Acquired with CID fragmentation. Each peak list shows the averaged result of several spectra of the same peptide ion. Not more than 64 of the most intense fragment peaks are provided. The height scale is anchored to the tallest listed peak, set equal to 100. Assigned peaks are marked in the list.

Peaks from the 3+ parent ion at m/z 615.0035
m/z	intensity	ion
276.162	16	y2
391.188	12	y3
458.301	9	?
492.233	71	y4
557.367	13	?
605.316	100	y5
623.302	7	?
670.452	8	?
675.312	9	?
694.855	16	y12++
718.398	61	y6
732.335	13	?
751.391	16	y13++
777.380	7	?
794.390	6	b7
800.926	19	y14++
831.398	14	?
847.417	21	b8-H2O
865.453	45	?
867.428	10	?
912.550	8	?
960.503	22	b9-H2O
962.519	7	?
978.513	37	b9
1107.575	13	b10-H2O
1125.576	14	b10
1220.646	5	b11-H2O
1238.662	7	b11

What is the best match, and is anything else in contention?
ELVLSHDAIFLLTDTR
Confidence: firm, 99%

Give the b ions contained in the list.
b7, b9, b10 and b11.

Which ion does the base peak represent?
Identity of m/z 605.316: y5 - the last 5 residues (LTDTR), charge 1+.